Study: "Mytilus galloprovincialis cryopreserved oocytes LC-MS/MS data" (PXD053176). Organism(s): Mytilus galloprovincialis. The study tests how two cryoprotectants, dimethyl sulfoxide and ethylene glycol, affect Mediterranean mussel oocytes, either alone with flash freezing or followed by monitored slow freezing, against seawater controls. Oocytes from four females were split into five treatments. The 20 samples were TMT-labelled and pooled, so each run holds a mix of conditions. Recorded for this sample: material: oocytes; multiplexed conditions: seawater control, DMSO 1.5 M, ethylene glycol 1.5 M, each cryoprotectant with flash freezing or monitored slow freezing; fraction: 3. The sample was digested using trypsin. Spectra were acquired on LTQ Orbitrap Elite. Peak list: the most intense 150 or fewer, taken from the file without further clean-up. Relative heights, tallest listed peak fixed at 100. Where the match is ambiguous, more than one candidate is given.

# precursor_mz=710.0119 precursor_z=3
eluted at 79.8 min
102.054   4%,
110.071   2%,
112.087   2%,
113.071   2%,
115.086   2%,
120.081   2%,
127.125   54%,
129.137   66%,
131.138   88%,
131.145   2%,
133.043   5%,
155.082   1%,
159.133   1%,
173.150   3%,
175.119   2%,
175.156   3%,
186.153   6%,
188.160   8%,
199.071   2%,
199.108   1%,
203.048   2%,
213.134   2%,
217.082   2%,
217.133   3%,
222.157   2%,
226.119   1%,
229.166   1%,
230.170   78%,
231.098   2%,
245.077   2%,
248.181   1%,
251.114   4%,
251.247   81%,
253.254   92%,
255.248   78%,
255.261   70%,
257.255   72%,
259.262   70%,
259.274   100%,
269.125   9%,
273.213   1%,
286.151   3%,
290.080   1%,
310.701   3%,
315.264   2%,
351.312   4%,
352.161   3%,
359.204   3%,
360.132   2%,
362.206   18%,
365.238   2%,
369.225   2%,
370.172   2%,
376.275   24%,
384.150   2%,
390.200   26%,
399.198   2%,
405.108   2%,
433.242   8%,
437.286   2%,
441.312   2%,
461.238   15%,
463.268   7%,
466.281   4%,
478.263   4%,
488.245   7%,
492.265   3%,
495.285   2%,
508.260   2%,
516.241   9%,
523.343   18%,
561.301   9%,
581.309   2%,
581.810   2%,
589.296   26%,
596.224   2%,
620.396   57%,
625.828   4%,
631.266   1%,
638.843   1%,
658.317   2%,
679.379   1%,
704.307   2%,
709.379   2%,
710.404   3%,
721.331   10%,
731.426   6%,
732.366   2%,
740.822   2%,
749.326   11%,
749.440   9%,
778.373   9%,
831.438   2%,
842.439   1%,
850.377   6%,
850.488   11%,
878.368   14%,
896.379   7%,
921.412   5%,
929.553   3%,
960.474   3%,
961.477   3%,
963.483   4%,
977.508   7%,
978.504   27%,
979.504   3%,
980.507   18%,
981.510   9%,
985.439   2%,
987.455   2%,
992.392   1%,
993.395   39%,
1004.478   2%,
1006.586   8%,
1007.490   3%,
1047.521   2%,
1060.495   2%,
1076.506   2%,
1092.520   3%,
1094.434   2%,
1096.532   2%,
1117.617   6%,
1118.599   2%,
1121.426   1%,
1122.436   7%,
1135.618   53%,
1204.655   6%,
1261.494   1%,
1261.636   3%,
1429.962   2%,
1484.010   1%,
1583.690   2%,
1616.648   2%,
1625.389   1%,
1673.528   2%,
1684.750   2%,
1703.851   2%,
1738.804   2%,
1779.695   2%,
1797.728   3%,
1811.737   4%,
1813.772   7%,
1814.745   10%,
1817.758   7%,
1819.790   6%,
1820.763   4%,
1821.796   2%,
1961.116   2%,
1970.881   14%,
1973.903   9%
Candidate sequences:
1. (+229.16)-C(+57.02)AQC(+57.02)EN(+0.98)ERTEPFK(+229.16) (99%)
Calculated monoisotopic mass: 2127.0131 Da | Mass error: +0.4 ppm | Intensity explained: 40% | Cleavages seen: 12 of 12 | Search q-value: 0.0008 | Order not fixed by the main ion series: none
Explained peaks: 102.054 imm(E), 112.087 imm(R-NH3), 120.081 imm(F), 127.125 reporter ion, 129.137 reporter ion, 131.138 reporter ion, 131.145 reporter ion, 133.043 imm(C(cam)), 230.170 tag ion, 310.701 y3^2+, 360.132 internal-AQC(+57.02), 362.206 a1, 376.275 y1, 390.200 b1, 405.108 internal-C(+57.02)EN(+0.98), 433.242 a2, 461.238 b2, 495.285 y6-NH3^2+, 516.241 internal-ERTE, 523.343 y2, 561.301 a3, 589.296 b3, 620.396 y3, 625.828 y8^2+, 631.266 b8-NH3^2+, 721.331 a4, 731.426 y4-H2O, 749.326 b4, 749.440 y4, 850.377 a5, 850.488 y5, 878.368 b5, 993.395 b6, 1006.586 y6, 1117.617 y7-H2O, 1118.599 y7-NH3, 1122.436 b7